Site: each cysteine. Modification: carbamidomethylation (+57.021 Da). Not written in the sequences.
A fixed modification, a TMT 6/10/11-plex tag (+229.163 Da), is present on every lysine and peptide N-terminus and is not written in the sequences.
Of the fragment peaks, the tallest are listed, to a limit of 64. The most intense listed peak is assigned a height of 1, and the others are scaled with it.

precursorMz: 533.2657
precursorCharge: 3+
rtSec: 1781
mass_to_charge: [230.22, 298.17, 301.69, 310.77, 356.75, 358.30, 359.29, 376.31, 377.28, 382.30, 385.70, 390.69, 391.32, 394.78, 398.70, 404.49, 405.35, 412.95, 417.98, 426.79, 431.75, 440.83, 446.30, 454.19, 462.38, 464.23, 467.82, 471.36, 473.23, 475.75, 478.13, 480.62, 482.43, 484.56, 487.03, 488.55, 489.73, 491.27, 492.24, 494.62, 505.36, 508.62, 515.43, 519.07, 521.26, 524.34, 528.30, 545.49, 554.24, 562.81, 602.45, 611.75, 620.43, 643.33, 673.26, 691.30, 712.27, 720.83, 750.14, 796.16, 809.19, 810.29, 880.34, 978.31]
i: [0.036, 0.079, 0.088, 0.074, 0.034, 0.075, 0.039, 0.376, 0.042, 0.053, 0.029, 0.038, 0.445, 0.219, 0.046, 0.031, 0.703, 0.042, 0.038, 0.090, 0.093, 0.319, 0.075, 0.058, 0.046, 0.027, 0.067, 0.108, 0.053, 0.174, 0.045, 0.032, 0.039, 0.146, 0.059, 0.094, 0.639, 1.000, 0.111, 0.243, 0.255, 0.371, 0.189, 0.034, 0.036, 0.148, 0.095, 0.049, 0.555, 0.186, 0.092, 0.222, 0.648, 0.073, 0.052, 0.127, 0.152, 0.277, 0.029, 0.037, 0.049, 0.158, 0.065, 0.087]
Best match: QLGDS(ph)PAEDK
How sure: 99%
Other contenders: none
Mods: phosphorylation on S5; Elemental formula: C59[13C]8H111N14[15N]2O26P; Precursor mass error: -3.1 ppm; Explained intensity: 65%; Cleavages seen: 8 of 9; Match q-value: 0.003; Protein match: Zinc finger protein 703 (ZNF703, Q9H7S9); Protein's organism: Homo sapiens
Fragment matches:
376.31  y1
491.27  y2
620.43  y3
691.30  y4
394.78  y5(2+)
478.13  y6(2+)
471.36  b2
528.30  b3
643.33  b4
810.29  b5
978.31  b7
489.73  b7(2+)
554.24  b8(2+)
473.23  y2-H2O
673.26  y4-H2O
515.43  y8-H3PO4(2+)
712.27  b5-H3PO4
356.75  b5-H3PO4(2+)
405.35  b6-H3PO4(2+)
440.83  b7-H3PO4(2+)
505.36  b8-H3PO4(2+)
562.81  b9-H3PO4(2+)
611.75  b9(2+) or y9-H2O(2+)
377.28  y1 M+1
492.24  y2 M+1

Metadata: Source species: Homo sapiens. Proteins were proteolysed with trypsin. MS2 spectra: CID, acquired on Orbitrap Fusion Lumos. The fragment scans are low resolution (about ±0.5 m/z).